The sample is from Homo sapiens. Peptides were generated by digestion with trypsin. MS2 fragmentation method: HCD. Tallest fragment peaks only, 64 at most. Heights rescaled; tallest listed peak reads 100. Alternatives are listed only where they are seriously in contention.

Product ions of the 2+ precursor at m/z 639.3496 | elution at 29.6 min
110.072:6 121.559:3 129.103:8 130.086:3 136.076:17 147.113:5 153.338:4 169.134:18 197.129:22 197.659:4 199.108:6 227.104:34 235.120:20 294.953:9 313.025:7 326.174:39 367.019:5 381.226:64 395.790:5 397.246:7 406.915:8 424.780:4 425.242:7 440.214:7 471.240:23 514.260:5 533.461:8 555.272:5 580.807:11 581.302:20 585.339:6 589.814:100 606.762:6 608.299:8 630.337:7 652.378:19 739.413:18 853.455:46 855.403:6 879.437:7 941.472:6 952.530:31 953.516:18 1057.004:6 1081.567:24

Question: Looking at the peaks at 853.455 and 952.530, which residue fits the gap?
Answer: The separation is 99.075, consistent with valine (V) at residue mass 99.068.

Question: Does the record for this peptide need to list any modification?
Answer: Modifications to report: none.

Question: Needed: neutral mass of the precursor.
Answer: The value is 1276.685 Da, the product of (m/z − 1.00728) and 2.

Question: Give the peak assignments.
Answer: y1 = 147.113, y3 = 381.226, y6 = 652.378, y7 = 739.413, y8 = 853.455, y9 = 952.530, y10 = 1081.567, y11²⁺ = 589.814, b2 = 197.129, b3 = 326.174, b4 = 425.242, y1-H2O = 129.103, y1-NH3 = 130.086, y11-H2O²⁺ = 580.807, y11-NH3²⁺ = 581.302, a2 = 169.134, a4 = 397.246, precursor-H2O²⁺ = 630.337, internal PE-CO = 199.108, internal PE = 227.104, internal PH = 235.120, internal PEVN = 440.214, imm H = 110.072

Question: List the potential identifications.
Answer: VPEVNSSALPHK
Certainty: 99%
Could also be: none close

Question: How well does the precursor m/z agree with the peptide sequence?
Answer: Calculated m/z 639.3461 implies an error of +5.6 ppm.

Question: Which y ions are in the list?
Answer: y1, y3, y6, y7, y8, y9, y10 and y11.

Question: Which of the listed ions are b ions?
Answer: b2, b3 and b4.

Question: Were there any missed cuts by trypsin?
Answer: No missed cleavages.